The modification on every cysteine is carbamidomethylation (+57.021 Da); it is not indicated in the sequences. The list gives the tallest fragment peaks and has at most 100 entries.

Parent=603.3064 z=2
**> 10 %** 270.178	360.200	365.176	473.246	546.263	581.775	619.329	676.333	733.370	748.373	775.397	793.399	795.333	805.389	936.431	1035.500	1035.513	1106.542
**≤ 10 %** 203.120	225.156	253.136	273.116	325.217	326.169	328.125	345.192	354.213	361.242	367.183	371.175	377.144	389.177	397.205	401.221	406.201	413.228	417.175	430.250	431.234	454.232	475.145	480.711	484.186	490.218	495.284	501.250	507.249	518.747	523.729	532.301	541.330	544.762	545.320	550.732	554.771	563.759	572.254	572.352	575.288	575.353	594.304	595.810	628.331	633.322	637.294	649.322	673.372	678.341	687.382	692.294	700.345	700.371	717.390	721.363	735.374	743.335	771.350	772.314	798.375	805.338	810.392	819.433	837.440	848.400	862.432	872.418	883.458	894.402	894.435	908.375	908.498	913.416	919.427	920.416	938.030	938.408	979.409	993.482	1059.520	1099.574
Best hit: VAVMGELTEEK
P(correct): 99%
Not ruled out: -
Modified residues: none
Explained intensity: 38%
Cleavages seen: 7 of 10
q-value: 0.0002
Protein: Dual-specificity RNA pseudouridine synthase RluF (CCNA_00898, A0A0H3C4W2)
Position in protein: 159-169
Protein's organism: Caulobacter vibrioides
Observed mass: 1204.598 Da
Peak identities: [(619.33, "y5"), (748.37, "y6"), (805.39, "y7"), (936.43, "y8"), (1035.50, "y9"), (1106.54, "y10"), (270.18, "b3"), (401.22, "b4"), (700.37, "b7"), (544.76, "y10-H2O++"), (594.30, "parent-H2O++")]

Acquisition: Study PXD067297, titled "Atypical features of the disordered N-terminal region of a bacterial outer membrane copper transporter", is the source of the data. Species: Caulobacter vibrioides NA1000. The sample: strain: NA1000; medium: PYE. Digested with trypsin. Spectra from timsTOF Pro.